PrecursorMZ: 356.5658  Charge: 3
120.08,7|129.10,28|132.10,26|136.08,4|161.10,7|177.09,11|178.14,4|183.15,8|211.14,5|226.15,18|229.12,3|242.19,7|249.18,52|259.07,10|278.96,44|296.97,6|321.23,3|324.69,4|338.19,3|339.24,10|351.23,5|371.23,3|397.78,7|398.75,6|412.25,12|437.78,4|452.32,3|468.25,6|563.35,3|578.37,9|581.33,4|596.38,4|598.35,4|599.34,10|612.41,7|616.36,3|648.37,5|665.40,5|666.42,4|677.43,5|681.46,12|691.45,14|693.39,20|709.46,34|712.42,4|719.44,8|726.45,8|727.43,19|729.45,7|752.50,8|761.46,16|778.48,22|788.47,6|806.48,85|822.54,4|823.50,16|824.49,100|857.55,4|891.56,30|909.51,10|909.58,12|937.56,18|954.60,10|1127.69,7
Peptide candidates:
#1 LPKLKELNL (99%)
Modified residues: none
Formula: C50H90N12O13
Mass error: +0.5 ppm
Explained intensity: 23%
Bond coverage: 7 of 8
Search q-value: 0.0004
Protein match: Ran GTPase-activating protein 1 (RANGAP1, P46060)
Location: 292-300
Species: Homo sapiens
Neutral mass: 1066.676 Da
Assigned peaks: 709.46 (b6); 132.10 (y1); 937.56 (y8-NH3); 691.45 (b6-H2O); 681.46 (a6); 339.24 (b3); 599.34 (y5-NH3); 954.60 (y8); 183.15 (a2); 729.45 (y6); 211.14 (b2); 712.42 (y6-NH3); 822.54 (b7); 857.55 (y7); 596.38 (int PKLKE); 598.35 (y5-H2O); 616.36 (y5); 452.32 (b4); 229.12 (y2-NH3); 371.23 (int LKE); 321.23 (b3-H2O)

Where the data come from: Sample origin: Homo sapiens. The sample: strain: C8166; material: T cell line cells; treatment: uninfected; extract: HLA class I-bound peptides (W6/32 immunoprecipitation). Undigested sample; no protease applied. Instrument of acquisition: Orbitrap Fusion Lumos.